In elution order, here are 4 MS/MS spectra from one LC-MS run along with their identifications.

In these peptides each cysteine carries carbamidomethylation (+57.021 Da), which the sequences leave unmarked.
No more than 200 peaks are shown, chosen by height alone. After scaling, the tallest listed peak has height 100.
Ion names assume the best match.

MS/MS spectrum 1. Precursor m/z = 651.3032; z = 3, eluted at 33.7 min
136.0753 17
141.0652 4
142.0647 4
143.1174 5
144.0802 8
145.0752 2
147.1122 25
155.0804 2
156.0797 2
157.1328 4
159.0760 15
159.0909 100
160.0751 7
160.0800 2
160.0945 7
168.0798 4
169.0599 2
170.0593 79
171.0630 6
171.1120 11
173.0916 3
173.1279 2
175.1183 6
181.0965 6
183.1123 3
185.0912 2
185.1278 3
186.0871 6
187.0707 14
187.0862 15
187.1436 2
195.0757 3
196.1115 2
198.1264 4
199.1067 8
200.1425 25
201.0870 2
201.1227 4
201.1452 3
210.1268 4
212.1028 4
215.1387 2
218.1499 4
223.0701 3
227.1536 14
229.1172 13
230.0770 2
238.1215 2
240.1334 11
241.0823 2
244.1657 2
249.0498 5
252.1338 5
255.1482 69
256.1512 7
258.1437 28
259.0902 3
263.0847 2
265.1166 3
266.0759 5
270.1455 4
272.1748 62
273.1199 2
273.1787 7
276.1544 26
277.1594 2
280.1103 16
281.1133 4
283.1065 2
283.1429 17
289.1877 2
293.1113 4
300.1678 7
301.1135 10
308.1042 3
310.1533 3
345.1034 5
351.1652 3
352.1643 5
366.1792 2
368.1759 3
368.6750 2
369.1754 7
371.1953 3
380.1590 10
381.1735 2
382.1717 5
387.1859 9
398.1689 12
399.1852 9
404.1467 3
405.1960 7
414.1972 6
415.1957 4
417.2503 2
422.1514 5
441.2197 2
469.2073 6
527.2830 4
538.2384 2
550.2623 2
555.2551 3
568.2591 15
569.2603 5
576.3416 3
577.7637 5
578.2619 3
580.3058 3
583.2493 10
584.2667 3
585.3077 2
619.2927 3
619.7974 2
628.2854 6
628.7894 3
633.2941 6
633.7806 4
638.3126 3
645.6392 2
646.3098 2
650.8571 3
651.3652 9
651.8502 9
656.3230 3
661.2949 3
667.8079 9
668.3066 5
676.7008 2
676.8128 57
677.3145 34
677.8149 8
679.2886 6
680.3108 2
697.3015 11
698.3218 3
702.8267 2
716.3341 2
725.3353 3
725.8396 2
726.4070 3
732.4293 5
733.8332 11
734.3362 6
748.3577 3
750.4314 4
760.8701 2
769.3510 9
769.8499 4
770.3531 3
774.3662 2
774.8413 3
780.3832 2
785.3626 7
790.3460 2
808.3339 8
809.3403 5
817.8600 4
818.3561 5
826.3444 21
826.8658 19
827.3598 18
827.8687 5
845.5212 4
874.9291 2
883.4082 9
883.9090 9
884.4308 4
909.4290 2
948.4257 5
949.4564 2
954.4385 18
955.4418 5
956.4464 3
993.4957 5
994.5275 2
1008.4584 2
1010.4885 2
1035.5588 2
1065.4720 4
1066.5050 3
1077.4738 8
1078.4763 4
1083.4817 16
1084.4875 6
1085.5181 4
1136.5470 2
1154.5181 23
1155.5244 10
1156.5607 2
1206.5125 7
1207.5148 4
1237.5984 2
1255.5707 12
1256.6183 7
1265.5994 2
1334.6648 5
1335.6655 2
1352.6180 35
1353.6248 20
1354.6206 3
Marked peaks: y(1) at 147.1122; y(2) at 276.1544; y(3) at 405.1960; y(4) at 568.2591; y(5) at 697.3015; y(6) at 826.3444; y(7) at 954.4385; y(8) at 1083.4817; y(9) at 1154.5181; y(9)^2+ at 577.7637; y(10)^2+ at 628.2854; y(11) at 1352.6180; y(11)^2+ at 676.8128; y(12)^2+ at 733.8332; y(13)^2+ at 769.3510; y(14)^2+ at 826.8658; y(15)^2+ at 883.4082; b(2) at 300.1678; y(2)-18 at 258.1437; y(3)-18 at 387.1859; y(5)-18 at 679.2886; y(6)-18 at 808.3339; y(7)-17^2+ at 469.2073; y(8)-18 at 1065.4720; y(11)-18^2+ at 667.8079; y(14)-18^2+ at 817.8600; y(14)-17^2+ at 818.3561; b(5)-17 at 583.2493; b(11)-18^2+ at 619.2927; a(2) at 272.1748; int(TA-18) at 155.0804; int(DA-28) at 159.0760; int(PT-28) at 171.1120; int(TA) at 173.0916; int(PT-18) at 181.0965; int(AN) at 186.0871; int(DA) at 187.0707; int(PT) at 199.1067; int(AE) at 201.0870; int(LD-28) at 201.1227; int(NP) at 212.1028; int(LD) at 229.1172; int(EE-18) at 241.0823; int(PTA-18) at 252.1338; int(EE) at 259.0902; int(EY-28) at 265.1166; int(PTA) at 270.1455; int(EY) at 293.1113; int(DAN) at 301.1135; int(DANP) at 398.1689; int(PTAE) at 399.1852; int(EEY-18) at 404.1467; int(LDAN) at 414.1972; int(EEY) at 422.1514; int(PTAEK) at 527.2830; int(PTAEKE) at 656.3230; Imm-Y at 136.0753; Imm-W at 159.0909; int(DA-28) isotope at 160.0800; Imm-W isotope at 160.0945; a(2) isotope at 273.1787; y(2) isotope at 277.1594; y(4) isotope at 569.2603; y(9)^2+ isotope at 578.2619; b(11)-18^2+ isotope at 619.7974; y(10)^2+ isotope at 628.7894; y(11)-18^2+ isotope at 668.3066; y(11)^2+ isotope at 677.3145; y(11)^2+ 2nd isotope at 677.8149; y(12)^2+ isotope at 734.3362; y(13)^2+ isotope at 769.8499; y(13)^2+ 2nd isotope at 770.3531; y(6)-18 isotope at 809.3403; y(15)^2+ isotope at 883.9090; y(7) isotope at 955.4418; y(7) 2nd isotope at 956.4464; y(8) isotope at 1084.4875; y(9) isotope at 1155.5244; y(11) isotope at 1353.6248; y(11) 2nd isotope at 1354.6206
Best hit: WLDANPTAEKEEYEEK (confidence 99%)
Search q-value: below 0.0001 | Protein match: Protein heat shock protein Hsp70 (HSP70A, B7FQ84) | Observed mass: 1950.888 Da

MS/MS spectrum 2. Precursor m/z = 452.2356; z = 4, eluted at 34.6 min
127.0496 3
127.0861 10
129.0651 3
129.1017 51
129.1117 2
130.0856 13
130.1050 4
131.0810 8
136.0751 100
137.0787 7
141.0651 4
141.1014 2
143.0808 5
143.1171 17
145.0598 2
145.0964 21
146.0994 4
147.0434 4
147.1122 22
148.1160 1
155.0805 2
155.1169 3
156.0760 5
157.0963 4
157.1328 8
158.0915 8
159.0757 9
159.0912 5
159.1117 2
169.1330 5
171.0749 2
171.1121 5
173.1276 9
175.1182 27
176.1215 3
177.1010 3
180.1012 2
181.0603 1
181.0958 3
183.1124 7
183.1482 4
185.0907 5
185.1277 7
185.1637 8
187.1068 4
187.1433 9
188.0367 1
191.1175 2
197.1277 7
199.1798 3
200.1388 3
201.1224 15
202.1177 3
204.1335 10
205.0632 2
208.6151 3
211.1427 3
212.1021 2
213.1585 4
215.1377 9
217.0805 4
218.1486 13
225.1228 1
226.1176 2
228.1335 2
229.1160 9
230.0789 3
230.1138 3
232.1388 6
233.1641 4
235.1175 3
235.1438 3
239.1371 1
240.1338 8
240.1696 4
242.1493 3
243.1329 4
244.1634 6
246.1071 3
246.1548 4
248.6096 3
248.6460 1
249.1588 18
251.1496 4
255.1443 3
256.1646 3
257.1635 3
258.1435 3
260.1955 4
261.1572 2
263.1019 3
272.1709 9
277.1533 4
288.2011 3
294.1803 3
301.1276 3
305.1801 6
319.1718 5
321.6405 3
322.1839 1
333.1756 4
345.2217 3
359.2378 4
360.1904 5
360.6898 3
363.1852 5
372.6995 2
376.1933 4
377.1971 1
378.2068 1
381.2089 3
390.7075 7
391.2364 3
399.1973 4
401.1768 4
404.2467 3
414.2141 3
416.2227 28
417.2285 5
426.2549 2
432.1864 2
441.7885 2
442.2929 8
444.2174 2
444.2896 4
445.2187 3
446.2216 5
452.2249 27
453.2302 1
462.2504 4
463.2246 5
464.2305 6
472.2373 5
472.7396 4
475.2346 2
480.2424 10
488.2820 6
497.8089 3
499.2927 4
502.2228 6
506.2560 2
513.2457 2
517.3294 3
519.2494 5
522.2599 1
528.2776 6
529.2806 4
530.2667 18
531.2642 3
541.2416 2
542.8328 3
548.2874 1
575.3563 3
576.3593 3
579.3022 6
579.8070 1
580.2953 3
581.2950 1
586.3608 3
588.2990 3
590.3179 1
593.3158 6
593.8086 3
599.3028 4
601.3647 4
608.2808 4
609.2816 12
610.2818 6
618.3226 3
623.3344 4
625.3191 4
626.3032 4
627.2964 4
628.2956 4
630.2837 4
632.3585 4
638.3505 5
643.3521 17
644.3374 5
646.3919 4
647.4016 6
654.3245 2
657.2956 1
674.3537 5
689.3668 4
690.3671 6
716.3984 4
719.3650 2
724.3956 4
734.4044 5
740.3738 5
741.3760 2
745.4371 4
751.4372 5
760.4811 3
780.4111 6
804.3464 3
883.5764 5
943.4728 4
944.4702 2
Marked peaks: y(1) at 175.1182; y(2) at 232.1388; y(3) at 319.1718; y(4) at 416.2227; y(4)^2+ at 208.6151; y(5) at 530.2667; y(6) at 643.3521; y(6)^2+ at 322.1839; y(7) at 780.4111; y(7)^2+ at 390.7075; y(8) at 943.4728; y(8)^2+ at 472.2373; y(10)^2+ at 579.3022; y(14)^3+ at 548.2874; b(2) at 277.1533; b(11)^3+ at 464.2305; y(1)-17 at 158.0915; y(4)-17 at 399.1973; y(5)-17 at 513.2457; a(2) at 249.1588; int(IYH) at 414.2141; Imm-R at 129.1117; Imm-Y at 136.0751; Imm-Y isotope at 137.0787; y(1) isotope at 176.1215; y(4) isotope at 417.2285; y(8)^2+ isotope at 472.7396; y(10)^2+ isotope at 579.8070; y(8) isotope at 944.4702
Best hit: YLDEKTIYHLNPSGR (confidence 99%)
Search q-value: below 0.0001 | Protein match: S-adenosylmethionine synthase (PHATRDRAFT_bd913, B7S466) | Observed mass: 1804.913 Da

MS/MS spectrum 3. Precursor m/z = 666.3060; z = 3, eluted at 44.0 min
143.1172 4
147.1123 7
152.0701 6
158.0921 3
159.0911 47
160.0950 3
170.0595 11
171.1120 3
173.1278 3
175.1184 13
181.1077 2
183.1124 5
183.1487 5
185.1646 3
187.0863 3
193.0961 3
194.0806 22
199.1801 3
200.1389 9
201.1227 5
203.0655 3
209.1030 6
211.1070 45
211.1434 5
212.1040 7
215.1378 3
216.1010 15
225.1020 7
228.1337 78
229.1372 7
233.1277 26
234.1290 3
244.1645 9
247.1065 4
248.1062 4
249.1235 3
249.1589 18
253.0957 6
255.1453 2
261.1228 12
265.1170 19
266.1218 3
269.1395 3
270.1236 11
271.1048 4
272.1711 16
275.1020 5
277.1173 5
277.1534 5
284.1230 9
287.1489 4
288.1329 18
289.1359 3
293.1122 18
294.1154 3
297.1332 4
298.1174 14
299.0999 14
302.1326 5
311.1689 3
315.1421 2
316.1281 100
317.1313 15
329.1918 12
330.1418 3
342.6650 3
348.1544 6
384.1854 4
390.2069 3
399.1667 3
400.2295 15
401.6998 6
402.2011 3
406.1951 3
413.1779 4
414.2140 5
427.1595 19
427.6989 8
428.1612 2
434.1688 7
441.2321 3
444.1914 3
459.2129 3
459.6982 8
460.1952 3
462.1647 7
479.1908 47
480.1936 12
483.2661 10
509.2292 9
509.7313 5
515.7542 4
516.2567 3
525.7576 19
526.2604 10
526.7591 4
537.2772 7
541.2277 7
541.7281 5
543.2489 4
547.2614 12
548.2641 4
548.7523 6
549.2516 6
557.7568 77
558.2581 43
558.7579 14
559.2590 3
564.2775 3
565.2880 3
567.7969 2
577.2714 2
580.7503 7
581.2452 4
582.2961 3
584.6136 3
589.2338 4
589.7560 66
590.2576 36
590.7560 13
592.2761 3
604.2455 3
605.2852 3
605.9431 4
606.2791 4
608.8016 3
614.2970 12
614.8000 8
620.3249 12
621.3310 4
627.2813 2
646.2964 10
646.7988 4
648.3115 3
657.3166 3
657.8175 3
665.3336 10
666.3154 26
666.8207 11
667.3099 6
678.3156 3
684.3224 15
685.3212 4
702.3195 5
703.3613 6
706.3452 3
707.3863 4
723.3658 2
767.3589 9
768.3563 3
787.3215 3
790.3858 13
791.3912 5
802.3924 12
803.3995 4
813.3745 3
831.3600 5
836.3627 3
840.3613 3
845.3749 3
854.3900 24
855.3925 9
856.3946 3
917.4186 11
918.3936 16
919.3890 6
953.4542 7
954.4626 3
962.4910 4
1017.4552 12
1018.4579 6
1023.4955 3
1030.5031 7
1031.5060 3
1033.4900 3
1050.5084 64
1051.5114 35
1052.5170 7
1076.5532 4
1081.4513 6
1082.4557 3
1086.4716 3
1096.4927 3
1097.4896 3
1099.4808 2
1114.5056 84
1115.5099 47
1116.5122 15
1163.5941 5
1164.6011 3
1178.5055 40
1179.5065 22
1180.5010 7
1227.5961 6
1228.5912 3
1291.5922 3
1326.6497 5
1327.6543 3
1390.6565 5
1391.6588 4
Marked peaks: y(1) at 175.1184; y(2) at 272.1711; y(3) at 329.1918; y(4) at 400.2295; y(5) at 547.2614; y(6) at 684.3224; y(6)^2+ at 342.6650; y(7) at 831.3600; y(8) at 918.3936; y(8)^2+ at 459.6982; y(9) at 1081.4513; y(9)^2+ at 541.2277; y(10) at 1178.5055; y(10)^2+ at 589.7560; y(11) at 1291.5922; y(11)^2+ at 646.2964; b(2) at 228.1337; b(3) at 414.2140; b(4) at 543.2489; y(1)-17 at 158.0921; y(2)-17 at 255.1453; y(5)-64 at 483.2661; y(6)-64 at 620.3249; y(7)-64 at 767.3589; y(8)-64 at 854.3900; y(8)-64^2+ at 427.6989; y(9)-64 at 1017.4552; y(9)-64^2+ at 509.2292; y(10)-64 at 1114.5056; y(10)-64^2+ at 557.7568; y(10)-18^2+ at 580.7503; y(11)-64 at 1227.5961; y(11)-64^2+ at 614.2970; y(12)-64 at 1390.6565; b(2)-17 at 211.1070; a(2) at 200.1389; int(PYS-18) at 330.1418; int(PYS) at 348.1544; int(EYL) at 406.1951; int(WEY) at 479.1908; int(WEYL) at 592.2761; Imm-W at 159.0911; Imm-W isotope at 160.0950; b(2) isotope at 229.1372; int(WEY) isotope at 480.1936; y(9)-64^2+ isotope at 509.7313; y(9)^2+ isotope at 541.7281; y(5) isotope at 548.2641; y(10)-64^2+ isotope at 558.2581; y(10)-64^2+ 2nd isotope at 558.7579; y(10)-64^2+ 3rd isotope at 559.2590; y(10)^2+ isotope at 590.2576; y(10)^2+ 2nd isotope at 590.7560; y(11)-64^2+ isotope at 614.8000; y(6)-64 isotope at 621.3310; y(11)^2+ isotope at 646.7988; y(6) isotope at 685.3212; y(7)-64 isotope at 768.3563; y(8)-64 isotope at 855.3925; y(8)-64 2nd isotope at 856.3946; y(8) isotope at 919.3890; y(9)-64 isotope at 1018.4579; y(9) isotope at 1082.4557; y(10)-64 isotope at 1115.5099; y(10)-64 2nd isotope at 1116.5122; y(10) isotope at 1179.5065; y(10) 2nd isotope at 1180.5010; y(11)-64 isotope at 1228.5912; y(12)-64 isotope at 1391.6588
Best hit: VQWEYLPYSM[Oxidation]HM[Oxidation]AGPR (confidence 99%)
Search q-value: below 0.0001 | Protein match: sulfate adenylyltransferase (PHATRDRAFT_42282, B7GA44) | Observed mass: 1995.896 Da

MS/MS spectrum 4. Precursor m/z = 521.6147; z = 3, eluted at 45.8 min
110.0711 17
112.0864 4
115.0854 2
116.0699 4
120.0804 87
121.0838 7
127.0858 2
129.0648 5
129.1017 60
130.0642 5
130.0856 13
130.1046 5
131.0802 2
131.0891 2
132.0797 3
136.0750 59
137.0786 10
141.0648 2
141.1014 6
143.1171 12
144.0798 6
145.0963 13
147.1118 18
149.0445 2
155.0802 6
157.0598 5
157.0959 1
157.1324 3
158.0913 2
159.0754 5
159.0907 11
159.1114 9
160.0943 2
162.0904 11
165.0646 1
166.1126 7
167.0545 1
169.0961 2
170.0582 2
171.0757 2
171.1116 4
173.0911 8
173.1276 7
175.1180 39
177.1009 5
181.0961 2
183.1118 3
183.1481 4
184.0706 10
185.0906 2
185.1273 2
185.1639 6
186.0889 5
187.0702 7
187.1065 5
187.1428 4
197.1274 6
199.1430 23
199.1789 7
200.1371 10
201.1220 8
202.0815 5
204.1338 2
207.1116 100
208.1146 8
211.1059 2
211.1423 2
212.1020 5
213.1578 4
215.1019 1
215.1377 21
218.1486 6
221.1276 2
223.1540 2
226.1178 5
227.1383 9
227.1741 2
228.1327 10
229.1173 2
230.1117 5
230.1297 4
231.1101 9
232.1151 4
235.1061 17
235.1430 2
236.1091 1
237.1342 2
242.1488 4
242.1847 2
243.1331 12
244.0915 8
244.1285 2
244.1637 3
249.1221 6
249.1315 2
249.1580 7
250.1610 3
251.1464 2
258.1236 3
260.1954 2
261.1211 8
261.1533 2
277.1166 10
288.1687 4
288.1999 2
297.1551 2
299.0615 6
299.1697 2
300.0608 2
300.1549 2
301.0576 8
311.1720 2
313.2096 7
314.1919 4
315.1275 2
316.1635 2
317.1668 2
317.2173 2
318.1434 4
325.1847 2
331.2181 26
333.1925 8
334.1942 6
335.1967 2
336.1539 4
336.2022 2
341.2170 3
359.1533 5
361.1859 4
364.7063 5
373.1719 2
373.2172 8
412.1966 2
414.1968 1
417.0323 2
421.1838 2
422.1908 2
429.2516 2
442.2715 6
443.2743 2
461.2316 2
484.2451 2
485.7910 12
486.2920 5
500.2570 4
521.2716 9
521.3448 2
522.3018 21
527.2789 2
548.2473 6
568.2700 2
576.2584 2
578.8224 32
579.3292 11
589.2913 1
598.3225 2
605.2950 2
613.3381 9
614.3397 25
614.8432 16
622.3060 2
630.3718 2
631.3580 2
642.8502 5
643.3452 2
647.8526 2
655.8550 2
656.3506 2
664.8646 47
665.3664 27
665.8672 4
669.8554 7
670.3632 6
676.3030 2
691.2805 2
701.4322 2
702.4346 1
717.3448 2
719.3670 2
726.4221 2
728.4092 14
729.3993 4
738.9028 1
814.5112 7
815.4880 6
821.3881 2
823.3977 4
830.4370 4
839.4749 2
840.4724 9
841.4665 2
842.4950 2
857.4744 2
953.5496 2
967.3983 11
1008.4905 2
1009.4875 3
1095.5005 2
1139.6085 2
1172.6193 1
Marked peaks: y(1) at 175.1180; y(2) at 331.2181; y(2)^2+ at 166.1126; y(7)^2+ at 429.2516; y(8)^2+ at 485.7910; y(10)^2+ at 578.8224; y(11)^2+ at 614.3397; y(12)^2+ at 664.8646; b(2) at 235.1061; b(3) at 336.1539; y(1)-17 at 158.0913; y(2)-18 at 313.2096; y(2)-17 at 314.1919; y(4)-17 at 500.2570; y(5)-17 at 613.3381; y(6)-17 at 726.4221; y(7)-18 at 839.4749; y(8)-17 at 953.5496; y(10)-17 at 1139.6085; y(12)-18^2+ at 655.8550; y(12)-17^2+ at 656.3506; y(13)-18^2+ at 729.3993; b(3)-18 at 318.1434; a(2) at 207.1116; int(TAG-18) at 212.1020; int(TAG) at 230.1117; int(GEI) at 300.1549; int(INI) at 341.2170; int(TAGE) at 359.1533; int(GEIN) at 414.1968; Imm-R-17 at 112.0864; Imm-F at 120.0804; Imm-F isotope at 121.0838; a(2) isotope at 208.1146; b(2) isotope at 236.1091; y(8)^2+ isotope at 486.2920; y(10)^2+ isotope at 579.3292; y(11)^2+ isotope at 614.8432; y(12)^2+ isotope at 665.3664; y(12)^2+ 2nd isotope at 665.8672
Best hit: SFTAGEINILADRR (confidence 90%)
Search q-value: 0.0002 | Protein match: Uncharacterized protein (PTTT1_LOCUS2005, A0A8J9S1M4) | Observed mass: 1561.822 Da
Another precursor seems to contribute: LELLKFEDDQDAK (3+, m/z 521.94): y(1) at 147.1118; y(2) at 218.1486; b(2) at 243.1331; y(4) at 461.2316; y(5) at 576.2584; y(6) at 691.2805; y(8) at 967.3983

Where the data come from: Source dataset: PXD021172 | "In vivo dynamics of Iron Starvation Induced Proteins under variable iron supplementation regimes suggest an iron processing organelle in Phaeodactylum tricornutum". This sample is of Phaeodactylum tricornutum origin. Cells grown in Mf medium, then 3 days iron-deficient ± 1 µM Ga(III)-DFCH; sonication with digitonin, acetone precipitation, trypsin digestion, ZipTip desalting; nanoLC C18 50 cm, 2 h gradient, Q Exactive Plus, HCD Top20 DDA. Sample details: material: cells. Digestion of the proteins employed trypsin. Instrument for these spectra: Q Exactive Plus.